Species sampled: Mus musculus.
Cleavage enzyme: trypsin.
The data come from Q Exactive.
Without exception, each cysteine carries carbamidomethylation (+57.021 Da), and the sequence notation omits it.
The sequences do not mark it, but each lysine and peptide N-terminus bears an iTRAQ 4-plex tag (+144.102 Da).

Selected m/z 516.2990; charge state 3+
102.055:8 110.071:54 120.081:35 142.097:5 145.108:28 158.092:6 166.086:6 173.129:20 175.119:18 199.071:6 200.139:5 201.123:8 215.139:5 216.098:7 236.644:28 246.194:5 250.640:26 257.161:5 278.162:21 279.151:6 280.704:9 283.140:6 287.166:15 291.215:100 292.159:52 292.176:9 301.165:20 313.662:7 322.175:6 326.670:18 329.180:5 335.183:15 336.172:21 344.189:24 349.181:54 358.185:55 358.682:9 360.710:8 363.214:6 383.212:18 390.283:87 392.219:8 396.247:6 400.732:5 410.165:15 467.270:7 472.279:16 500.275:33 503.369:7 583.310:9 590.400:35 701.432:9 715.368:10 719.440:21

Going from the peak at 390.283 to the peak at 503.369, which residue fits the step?
A gap of 113.086 fits leucine or isoleucine (L/I), residue mass 113.084.

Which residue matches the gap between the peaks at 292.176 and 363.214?
The residue matching the gap of 71.038 is alanine (A), residue mass 71.037.

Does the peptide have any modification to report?
Negative.

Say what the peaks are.
- 291.215: y1
- 390.283: y2
- 503.369: y3
- 590.400: y4
- 719.440: y5
- 292.176: b1
- 363.214: b2
- 500.275: b3
- 250.640: b3++
- 301.165: b4++
- 715.368: b5
- 358.185: b5++
- 701.432: y5-H2O
- 583.310: b4-H2O
- 292.159: b4-H2O++
- 349.181: b5-H2O++
- 472.279: a3
- 173.129: int. SL-CO
- 201.123: int. SL
- 216.098: int. TN
- 329.180: int. TNI
- 102.055: immonium E
- 110.071: immonium H
- 120.081: immonium F
- 145.108: tag ion

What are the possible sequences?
{"FAHTNIESLVK": "99%"}

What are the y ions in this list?
y1, y2, y3, y4 and y5.

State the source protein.
Protein disulfide-isomerase A3 (Pdia3, P27773), residues 184 to 194.